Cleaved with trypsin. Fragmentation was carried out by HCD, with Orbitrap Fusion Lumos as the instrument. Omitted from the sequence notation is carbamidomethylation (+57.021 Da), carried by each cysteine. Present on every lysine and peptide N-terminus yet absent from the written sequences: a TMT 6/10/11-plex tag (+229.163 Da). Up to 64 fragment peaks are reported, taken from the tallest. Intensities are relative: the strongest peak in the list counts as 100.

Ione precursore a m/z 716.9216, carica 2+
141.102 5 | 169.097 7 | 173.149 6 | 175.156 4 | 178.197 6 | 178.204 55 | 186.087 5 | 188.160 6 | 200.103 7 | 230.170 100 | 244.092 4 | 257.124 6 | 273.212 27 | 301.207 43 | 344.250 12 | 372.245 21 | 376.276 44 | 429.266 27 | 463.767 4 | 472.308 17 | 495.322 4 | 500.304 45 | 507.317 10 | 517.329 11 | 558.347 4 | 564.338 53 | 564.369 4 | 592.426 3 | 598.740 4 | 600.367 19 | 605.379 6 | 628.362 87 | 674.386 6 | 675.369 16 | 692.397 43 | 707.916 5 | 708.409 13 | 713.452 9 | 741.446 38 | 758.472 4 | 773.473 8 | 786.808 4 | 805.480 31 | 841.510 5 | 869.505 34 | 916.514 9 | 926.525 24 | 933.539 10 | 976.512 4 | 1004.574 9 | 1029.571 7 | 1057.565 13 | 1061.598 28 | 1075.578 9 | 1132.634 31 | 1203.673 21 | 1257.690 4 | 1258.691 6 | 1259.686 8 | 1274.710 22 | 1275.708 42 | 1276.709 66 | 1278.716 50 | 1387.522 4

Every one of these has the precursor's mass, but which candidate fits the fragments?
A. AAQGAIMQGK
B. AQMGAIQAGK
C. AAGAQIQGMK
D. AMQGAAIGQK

C.

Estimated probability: 0.99
Ions assigned: 186.087: int. QG, 200.103: int. AQ, 230.170: intact tag, 257.124: int. GAQ, 273.212: a1, 301.207: b1, 344.250: a2, 372.245: b2, 376.276: y1, 429.266: b3, 472.308: a4, 500.304: b4, 507.317: y2, 564.338: y3, 600.367: a5, 628.362: b5, 674.386: y4-H2O, 675.369: y4-NH3, 692.397: y4, 707.916: parent-H2O 2+, 708.409: parent-NH3 2+, 713.452: a6, 741.446: b6, 805.480: y5, 841.510: a7, 869.505: b7, 916.514: y6-NH3, 926.525: b8, 933.539: y6, 1004.574: y7, 1029.571: a9, 1057.565: b9, 1061.598: y8, 1132.634: y9